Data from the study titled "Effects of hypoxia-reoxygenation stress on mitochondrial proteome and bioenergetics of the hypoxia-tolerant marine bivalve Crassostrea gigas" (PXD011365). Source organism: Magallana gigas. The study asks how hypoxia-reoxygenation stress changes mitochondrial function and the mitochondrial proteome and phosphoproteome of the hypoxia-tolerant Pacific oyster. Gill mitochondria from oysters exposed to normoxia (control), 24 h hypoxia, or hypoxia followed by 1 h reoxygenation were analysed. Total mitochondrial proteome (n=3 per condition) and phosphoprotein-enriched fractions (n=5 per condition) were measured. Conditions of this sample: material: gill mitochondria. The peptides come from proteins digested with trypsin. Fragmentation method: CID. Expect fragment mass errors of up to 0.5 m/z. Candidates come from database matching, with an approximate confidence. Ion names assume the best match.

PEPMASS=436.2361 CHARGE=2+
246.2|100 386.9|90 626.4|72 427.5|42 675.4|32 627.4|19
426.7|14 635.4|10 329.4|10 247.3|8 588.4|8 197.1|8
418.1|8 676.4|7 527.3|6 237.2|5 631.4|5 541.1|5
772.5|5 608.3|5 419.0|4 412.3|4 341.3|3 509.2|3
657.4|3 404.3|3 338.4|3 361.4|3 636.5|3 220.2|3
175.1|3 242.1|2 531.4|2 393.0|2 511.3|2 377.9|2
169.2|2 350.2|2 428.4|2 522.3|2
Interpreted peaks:
246.2 → y2
386.9 → y8^2+
626.4 → b7
427.5 → precursor-H2O^2+
675.4 → y7
627.4 → b7 M+1
329.4 → y7-H2O^2+
588.4 → y6
197.1 → b2
676.4 → y7 M+1
772.5 → y8
608.3 → b7-H2O
412.3 → a5
341.3 → b4
657.4 → y7-H2O
338.4 → y7^2+
361.4 → y3
175.1 → y1
531.4 → y5
511.3 → b6
169.2 → a2
Call: VPSGVADAR
Reliability: 99%
Mass error: +2.0 ppm
Backbone bonds with an ion: 7 of 8
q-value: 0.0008
Order taken from the database: V5-A6